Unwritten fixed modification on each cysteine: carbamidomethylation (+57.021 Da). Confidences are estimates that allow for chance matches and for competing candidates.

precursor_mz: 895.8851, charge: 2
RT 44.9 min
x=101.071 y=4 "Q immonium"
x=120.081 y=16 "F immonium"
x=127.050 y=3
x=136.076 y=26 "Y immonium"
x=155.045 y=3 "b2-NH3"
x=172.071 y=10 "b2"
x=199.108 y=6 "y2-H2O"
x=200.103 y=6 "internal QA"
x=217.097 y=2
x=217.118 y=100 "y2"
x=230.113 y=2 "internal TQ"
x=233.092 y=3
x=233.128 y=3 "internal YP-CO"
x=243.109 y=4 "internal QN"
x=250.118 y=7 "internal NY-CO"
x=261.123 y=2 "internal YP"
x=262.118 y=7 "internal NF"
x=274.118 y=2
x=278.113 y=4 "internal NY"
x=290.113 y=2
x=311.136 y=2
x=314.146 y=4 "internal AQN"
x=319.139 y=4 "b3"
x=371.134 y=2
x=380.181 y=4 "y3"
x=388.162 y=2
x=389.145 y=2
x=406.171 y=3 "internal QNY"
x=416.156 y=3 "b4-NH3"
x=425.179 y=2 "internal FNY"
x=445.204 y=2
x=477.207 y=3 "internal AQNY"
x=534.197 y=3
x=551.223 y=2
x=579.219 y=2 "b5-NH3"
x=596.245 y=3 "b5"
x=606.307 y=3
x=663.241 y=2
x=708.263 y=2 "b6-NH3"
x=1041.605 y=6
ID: GNFNYEGSTQAQNYPT
Confidence: strong, 90%
Mods: none
Chemical formula: C77H107N21O29
Theoretical neutral mass: 1789.7544 Da
Precursor error: +0.7 ppm
Matched intensity: 85%
Backbone bonds with an ion: 5 of 15
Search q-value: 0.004
Protein match: Uncharacterized protein (Synpcc7942_0575, Q31QR2)
Taxon: Synechococcus elongatus
Precursor neutral mass: 1789.756 Da

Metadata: Species: Synechococcus elongatus PCC 7942 = FACHB-805. Proteolysis: trypsin. Acquisition instrument: Q Exactive.